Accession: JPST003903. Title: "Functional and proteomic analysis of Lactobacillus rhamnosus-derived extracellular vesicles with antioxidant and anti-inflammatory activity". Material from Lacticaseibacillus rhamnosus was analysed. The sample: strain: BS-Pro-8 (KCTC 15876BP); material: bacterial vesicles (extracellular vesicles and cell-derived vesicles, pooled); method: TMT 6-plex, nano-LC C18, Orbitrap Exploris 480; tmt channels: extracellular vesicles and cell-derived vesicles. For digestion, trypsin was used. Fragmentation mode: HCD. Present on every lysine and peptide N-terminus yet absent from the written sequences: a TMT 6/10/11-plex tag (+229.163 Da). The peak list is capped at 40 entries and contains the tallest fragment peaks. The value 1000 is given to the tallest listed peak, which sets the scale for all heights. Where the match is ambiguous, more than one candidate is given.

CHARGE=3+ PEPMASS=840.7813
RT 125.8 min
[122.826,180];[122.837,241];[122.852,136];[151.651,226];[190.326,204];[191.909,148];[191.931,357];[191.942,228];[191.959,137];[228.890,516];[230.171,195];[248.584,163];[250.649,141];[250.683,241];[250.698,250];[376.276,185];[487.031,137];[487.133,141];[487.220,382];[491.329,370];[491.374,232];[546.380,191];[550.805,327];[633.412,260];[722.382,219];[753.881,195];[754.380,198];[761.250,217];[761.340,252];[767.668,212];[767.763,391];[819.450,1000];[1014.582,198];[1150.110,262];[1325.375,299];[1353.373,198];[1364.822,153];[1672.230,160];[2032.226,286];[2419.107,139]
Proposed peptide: AM[Oxidation]DKEDNLDFSFSGLK
Reliability: good, 90%
Elemental formula: C103[13C]12H181N22[15N]3O35S
Calculated mass: 2519.3186 Da
Bonds covered: 4 of 15
Protein: tRNA N6-adenosine threonylcarbamoyltransferase (tsaD, A0A0D6U5E8)
Protein's organism: Lacticaseibacillus rhamnosus
Observed mass: 2519.322 Da
Marked peaks: 376.28 -> y1; 546.38 -> y3; 633.41 -> y4; 1014.58 -> y7; 753.88 -> b9++; 819.45 -> precursor-CH4SO+++; 230.17 -> tag ion; 754.38 -> b9++ iso1